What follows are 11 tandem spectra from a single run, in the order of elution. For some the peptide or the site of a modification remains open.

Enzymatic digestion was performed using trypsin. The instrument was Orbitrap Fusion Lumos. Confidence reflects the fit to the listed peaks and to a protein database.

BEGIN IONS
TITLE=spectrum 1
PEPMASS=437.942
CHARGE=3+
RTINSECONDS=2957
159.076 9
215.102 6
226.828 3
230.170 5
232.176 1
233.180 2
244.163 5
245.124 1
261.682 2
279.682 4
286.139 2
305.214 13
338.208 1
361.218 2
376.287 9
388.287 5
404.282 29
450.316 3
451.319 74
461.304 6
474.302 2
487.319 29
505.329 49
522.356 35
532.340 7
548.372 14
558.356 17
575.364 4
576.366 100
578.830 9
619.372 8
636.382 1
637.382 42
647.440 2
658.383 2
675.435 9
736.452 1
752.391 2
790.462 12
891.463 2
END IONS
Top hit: [TMTpro]-VTAVDAK[TMTpro] 99%
Molecular formula: C46[13C]14H104N10[15N]4O17; Bond coverage: 6 of 6
Interpreted peaks: y1 451.319; y2 522.356; y2++ 261.682; y3 637.382; y4 736.452; b1 404.282; b2 505.329; b3 576.366; b4 675.435; b5 790.462; y3-H2O 619.372; b2-H2O 487.319; b3-H2O 558.356; a1 376.287; a3 548.372; a4 647.440; VD internal 215.102; AVD internal 286.139; cleaved tag 305.214

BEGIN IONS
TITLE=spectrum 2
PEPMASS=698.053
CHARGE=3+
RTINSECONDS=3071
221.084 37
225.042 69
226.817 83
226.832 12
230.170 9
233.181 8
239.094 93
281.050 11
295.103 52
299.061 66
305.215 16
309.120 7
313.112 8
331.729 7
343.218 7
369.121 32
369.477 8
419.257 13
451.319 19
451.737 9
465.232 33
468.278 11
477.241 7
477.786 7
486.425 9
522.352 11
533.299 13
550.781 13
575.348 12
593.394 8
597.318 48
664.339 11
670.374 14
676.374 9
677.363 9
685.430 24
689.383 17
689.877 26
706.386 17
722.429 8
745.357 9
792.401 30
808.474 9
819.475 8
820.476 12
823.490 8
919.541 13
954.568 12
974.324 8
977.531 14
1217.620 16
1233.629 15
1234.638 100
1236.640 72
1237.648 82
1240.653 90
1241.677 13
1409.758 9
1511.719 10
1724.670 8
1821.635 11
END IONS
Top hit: [TMTpro]-NNMQHVAGITEAAK[TMTpro] 90%
Molecular formula: C77[13C]14H152N22[15N]4O27S; Bond coverage: 10 of 13
Interpreted peaks: y1 451.319; y2 522.352; y3 593.394; y4 722.429; y5 823.490; b1 419.257; b2 533.299; b3 664.339; b4 792.401; b5++ 465.232; y6-NH3 919.541; cleaved tag 305.215
Likely interfering peptide: [TMTpro]-NGVMIVNTSR (2+), giving y4 477.241; b3 575.348; b4 706.386; b5 819.475

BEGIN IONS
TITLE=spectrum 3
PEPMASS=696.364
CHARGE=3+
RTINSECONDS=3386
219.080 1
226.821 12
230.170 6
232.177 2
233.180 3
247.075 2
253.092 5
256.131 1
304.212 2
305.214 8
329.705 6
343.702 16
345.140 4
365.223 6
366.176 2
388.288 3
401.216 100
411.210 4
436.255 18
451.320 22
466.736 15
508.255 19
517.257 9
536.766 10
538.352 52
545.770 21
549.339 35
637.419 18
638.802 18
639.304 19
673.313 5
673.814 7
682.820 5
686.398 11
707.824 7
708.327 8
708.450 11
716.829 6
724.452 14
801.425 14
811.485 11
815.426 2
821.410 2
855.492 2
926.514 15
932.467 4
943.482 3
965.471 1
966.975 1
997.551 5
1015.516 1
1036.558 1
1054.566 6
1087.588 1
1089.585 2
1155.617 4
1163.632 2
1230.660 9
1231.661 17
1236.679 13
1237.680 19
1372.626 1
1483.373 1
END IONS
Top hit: [TMTpro]-MLHDMTGADSSVSK[TMTpro] 99%
Molecular formula: C75[13C]14H149N19[15N]4O29S2; Bond coverage: 13 of 13
Interpreted peaks: y1 451.320; y2 538.352; y3 637.419; y4 724.452; y5 811.485; y6 926.514; y7 997.551; y8 1054.566; y9 1155.617; b1 436.255; b2 549.339; b3 686.398; b3++ 343.702; b4 801.425; b4++ 401.216; b5 932.467; b5++ 466.736; b6++ 517.257; b7++ 545.770; b9++ 638.802; y8-H2O 1036.558; b6-H2O++ 508.255; b7-H2O++ 536.766; b10-H2O++ 673.313; b11-H2O++ 716.829; DM-CO internal 219.080; DM internal 247.075; HD internal 253.092; TGAD internal 345.140; LHD internal 366.176; cleaved tag 305.214; b9++ 13C 639.304; b10-H2O++ 13C 673.814

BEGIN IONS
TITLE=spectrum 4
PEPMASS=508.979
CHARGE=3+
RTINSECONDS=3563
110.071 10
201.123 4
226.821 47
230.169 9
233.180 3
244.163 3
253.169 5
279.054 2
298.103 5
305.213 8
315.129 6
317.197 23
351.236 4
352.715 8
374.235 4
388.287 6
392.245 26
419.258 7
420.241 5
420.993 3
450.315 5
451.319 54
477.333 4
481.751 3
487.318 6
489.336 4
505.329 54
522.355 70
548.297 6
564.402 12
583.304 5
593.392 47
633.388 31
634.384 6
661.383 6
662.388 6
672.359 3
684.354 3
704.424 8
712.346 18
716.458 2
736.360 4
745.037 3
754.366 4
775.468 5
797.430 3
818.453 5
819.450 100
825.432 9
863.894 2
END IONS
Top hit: [TMTpro]-SIQADIAAK[TMTpro] 99%
Molecular formula: C55[13C]14H119N13[15N]4O20; Bond coverage: 8 of 8
Interpreted peaks: y1 451.319; y2 522.355; y3 593.392; b1 392.245; b2 505.329; b3 633.388; b4 704.424; b5 819.450; y2-NH3++ 253.169; b2-H2O 487.318; a2 477.333; QAD internal 315.129; cleaved tag 305.213

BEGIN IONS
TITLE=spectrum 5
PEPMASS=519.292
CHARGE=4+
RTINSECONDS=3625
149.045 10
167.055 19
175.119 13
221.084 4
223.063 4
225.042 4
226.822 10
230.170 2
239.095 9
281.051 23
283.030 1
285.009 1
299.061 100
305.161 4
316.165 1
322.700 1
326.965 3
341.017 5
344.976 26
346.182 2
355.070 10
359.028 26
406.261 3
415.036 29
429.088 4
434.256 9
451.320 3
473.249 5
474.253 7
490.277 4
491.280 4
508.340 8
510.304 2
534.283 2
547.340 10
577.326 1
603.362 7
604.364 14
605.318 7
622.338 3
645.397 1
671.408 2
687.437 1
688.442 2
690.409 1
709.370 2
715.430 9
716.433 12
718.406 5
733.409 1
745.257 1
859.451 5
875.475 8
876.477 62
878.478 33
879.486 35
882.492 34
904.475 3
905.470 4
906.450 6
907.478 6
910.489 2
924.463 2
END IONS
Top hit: [TMTpro]-GDGAILTATQNGYGK[TMTpro] 90%
Molecular formula: C78[13C]14H150N20[15N]4O29; Bond coverage: 7 of 14
Interpreted peaks: y1 451.320; y2 508.340; y3 671.408; y9++ 622.338; b3 534.283; b4 605.318; b5 718.406; a4 577.326; a5 690.409

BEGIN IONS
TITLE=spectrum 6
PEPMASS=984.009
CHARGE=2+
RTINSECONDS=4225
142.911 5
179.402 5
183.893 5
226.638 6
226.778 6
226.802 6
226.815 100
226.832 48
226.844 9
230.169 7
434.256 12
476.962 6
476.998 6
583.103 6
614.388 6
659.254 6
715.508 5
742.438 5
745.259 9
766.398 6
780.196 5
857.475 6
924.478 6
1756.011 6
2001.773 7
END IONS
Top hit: [TMTpro]-EAFNSAWDQYK[TMTpro] 90%
Molecular formula: C78[13C]14H133N17[15N]4O26; Bond coverage: 6 of 10
Interpreted peaks: y2 614.388; y3 742.438; y4 857.475; b1 434.256; b4 766.398; b6 924.478

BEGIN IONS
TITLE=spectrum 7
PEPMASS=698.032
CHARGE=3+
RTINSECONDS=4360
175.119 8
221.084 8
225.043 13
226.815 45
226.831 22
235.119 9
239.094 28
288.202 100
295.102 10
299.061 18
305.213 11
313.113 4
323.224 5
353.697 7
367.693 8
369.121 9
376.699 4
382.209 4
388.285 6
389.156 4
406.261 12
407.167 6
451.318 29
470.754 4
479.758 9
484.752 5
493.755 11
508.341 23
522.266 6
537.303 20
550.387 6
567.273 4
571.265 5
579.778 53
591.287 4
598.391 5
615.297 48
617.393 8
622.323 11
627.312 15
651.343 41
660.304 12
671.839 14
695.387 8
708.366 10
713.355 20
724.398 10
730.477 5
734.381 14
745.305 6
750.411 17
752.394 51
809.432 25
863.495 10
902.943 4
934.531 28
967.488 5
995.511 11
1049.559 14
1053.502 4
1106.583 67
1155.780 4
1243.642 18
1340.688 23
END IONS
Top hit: [TMTpro]-TMNTPHGDAITVFDLR 99%
Molecular formula: C85[13C]7H147N23[15N]2O28S; Bond coverage: 12 of 15
Interpreted peaks: y1 175.119; y2 288.202; y6 750.411; y7 863.495; y8 934.531; y9 1049.559; y10 1106.583; y11 1243.642; y11++ 622.323; y12 1340.688; b1 406.261; b2 537.303; b3 651.343; b4 752.394; b6++ 493.755; b7++ 522.266; b8++ 579.778; b9++ 615.297; b10++ 671.839; b14++ 902.943; b4-H2O 734.381; b6-H2O++ 484.752; b8-NH3++ 571.265; b11-H2O++ 713.355; a4 724.398; PH internal 235.119; PHGD internal 407.167; PHGDAI internal 591.287; cleaved tag 305.213

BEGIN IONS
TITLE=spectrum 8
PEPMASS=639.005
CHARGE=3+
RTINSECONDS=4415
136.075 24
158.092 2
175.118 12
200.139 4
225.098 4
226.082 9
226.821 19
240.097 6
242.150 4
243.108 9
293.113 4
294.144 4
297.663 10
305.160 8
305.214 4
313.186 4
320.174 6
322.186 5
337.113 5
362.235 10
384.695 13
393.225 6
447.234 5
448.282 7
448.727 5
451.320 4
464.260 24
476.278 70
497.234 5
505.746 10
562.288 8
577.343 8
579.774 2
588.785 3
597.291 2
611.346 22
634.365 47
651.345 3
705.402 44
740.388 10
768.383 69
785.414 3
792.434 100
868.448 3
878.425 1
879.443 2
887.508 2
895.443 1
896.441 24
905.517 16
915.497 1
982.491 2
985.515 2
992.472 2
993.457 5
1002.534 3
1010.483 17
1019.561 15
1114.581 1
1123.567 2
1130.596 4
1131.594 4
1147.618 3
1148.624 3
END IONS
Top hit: [TMTpro]-GNYEQNLSAGIAAFR 99%
Molecular formula: C78[13C]7H132N22[15N]2O26; Bond coverage: 13 of 14
Interpreted peaks: y1 175.118; y2 322.186; y3 393.225; y4 464.260; y5 577.343; y6 634.365; y7 705.402; y8 792.434; y9 905.517; y10 1019.561; y11 1147.618; b1 362.235; b2 476.278; b4 768.383; b5 896.441; b6 1010.483; b7 1123.567; y1-NH3 158.092; y2-NH3 305.160; y4-NH3 447.234; y9-H2O 887.508; y10-NH3 1002.534; y11-NH3 1130.596; b5-H2O 878.425; b6-H2O 992.472; b6-NH3 993.457; a2 448.282; a3 611.346; a4 740.388; a5 868.448; a6 982.491; AGI internal 242.150; QN internal 243.108; YE internal 293.113; AGIA internal 313.186; Imm-Y 136.075; cleaved tag 305.214; y11-NH3 13C 1131.594; y11 13C 1148.624

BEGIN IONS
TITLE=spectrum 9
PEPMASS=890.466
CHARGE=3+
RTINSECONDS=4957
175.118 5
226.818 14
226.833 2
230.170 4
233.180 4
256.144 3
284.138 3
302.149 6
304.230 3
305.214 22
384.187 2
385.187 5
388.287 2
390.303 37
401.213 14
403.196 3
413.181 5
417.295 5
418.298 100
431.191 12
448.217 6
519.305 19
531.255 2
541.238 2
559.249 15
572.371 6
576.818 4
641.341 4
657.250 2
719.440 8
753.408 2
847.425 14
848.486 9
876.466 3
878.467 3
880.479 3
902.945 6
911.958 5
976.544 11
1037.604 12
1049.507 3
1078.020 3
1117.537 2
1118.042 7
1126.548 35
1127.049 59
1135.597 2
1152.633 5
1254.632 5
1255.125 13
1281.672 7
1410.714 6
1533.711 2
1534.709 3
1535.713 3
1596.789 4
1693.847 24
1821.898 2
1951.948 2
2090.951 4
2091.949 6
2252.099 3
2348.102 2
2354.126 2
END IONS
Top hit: [TMTpro]-IPGFEQPWEEDFGK[TMTpro]PER 99%
Molecular formula: C111[13C]14H183N25[15N]4O35; Bond coverage: 13 of 16
Interpreted peaks: y1 175.118; y3 401.213; y6 1037.604; y6++ 519.305; y7 1152.633; y7++ 576.818; y8 1281.672; y8++ 641.341; y9 1410.714; y10 1596.789; y11 1693.847; y11++ 847.425; y12 1821.898; y14++ 1049.507; y15++ 1078.020; y16 2252.099; y16++ 1126.548; b1 418.298; b3 572.371; b4 719.440; b5 848.486; b6 976.544; y3-NH3 384.187; y7-NH3 1135.597; y12-NH3++ 902.945; y16-H2O++ 1117.537; y16-NH3++ 1118.042; a1 390.303; PW-CO internal 256.144; PW internal 284.138; PGF internal 302.149; PWE internal 413.181; PGFE internal 431.191; EQPW internal 541.238; PGFEQ internal 559.249; PWEED internal 657.250; cleaved tag 305.214; y16++ 13C 1127.049

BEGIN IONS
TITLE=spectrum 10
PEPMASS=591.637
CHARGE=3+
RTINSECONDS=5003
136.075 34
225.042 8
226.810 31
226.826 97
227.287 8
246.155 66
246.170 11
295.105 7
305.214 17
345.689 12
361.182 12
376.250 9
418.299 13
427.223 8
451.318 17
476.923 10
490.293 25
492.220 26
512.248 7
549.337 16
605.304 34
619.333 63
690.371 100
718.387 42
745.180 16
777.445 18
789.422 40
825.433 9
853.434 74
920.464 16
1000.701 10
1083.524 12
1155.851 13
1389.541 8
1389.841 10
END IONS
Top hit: [TMTpro]-ANEAYMALIMDAR 65%; else [TMTpro]-ANEAYMALLMDAR 35%
Leucine and isoleucine cannot be told apart here.
Interpreted peaks (best match): y2 246.155; y3 361.182; y4 492.220; y5 605.304; y6 718.387; y7 789.422; y8 920.464; y9 1083.524; b1 376.250; b2 490.293; b3 619.333; b4 690.371; b5 853.434; a5 825.433; Imm-Y 136.075; cleaved tag 305.214

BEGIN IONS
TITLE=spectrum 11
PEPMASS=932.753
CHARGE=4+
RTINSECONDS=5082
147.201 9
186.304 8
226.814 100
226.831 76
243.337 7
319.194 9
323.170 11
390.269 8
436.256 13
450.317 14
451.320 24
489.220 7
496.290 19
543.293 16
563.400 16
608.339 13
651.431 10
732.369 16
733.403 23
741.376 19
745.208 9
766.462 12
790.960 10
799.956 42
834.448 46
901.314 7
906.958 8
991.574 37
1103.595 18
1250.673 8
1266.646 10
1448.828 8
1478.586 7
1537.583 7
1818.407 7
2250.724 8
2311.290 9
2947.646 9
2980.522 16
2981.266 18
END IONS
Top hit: [TMTpro]-ADLETPTAYNTYTITGLPPGAIATPGADSLK[TMTpro] 90%
Molecular formula: C155[13C]14H269N35[15N]4O54; Bond coverage: 9 of 30
Interpreted peaks: y1 451.320; y3 651.431; y4 766.462; y7 991.574; y7++ 496.290; y14++ 799.956; b4 733.403; b5 834.448; b8 1103.595; b9 1266.646; y14-H2O++ 790.960; PPGA internal 323.170; PPGAI internal 436.256